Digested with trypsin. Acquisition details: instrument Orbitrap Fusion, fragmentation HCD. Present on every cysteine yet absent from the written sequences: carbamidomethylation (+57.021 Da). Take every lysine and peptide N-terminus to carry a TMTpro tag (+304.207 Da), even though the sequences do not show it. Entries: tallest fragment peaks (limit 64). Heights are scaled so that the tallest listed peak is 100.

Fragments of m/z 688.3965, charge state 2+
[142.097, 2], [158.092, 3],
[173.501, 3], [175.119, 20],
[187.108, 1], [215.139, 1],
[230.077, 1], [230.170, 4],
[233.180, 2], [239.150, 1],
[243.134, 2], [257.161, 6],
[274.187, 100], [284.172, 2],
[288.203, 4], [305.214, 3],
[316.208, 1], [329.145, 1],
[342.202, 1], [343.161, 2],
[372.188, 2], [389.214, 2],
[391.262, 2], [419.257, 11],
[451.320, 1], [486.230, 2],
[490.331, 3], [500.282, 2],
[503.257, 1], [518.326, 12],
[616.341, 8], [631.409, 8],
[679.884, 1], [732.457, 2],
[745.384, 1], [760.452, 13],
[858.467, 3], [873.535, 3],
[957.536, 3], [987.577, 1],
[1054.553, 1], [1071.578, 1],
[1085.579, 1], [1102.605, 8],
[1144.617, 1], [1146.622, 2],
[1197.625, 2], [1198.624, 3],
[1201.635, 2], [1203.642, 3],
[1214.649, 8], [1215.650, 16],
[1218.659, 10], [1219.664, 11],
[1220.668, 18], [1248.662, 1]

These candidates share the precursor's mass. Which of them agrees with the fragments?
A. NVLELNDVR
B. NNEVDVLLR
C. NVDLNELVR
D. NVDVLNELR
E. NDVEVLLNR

Option A: NVLELNDVR. Looking at matched b and y ions, we get 15 for A, 4 for B, 7 for C, 6 for D and 3 for E.

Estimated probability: 99%
Fragment annotation: 175.119 (y1+); 274.187 (y2+); 389.214 (y3+); 503.257 (y4+); 616.341 (y5+); 745.384 (y6+); 858.467 (y7+); 957.536 (y8+); 419.257 (b1+); 518.326 (b2+); 631.409 (b3+); 760.452 (b4+); 873.535 (b5+); 987.577 (b6+); 1102.605 (b7+); 158.092 (y1-NH3+); 257.161 (y2-NH3+); 372.188 (y3-NH3+); 486.230 (y4-NH3+); 1085.579 (b7-NH3+); 391.262 (a1+); 490.331 (a2+); 732.457 (a4+); 679.884 (precursor-NH3++); 215.139 (internal LE-CO); 230.077 (internal ND); 243.134 (internal LE); 329.145 (internal NDV); 342.202 (internal VLE); 343.161 (internal LND); 305.214 (intact tag)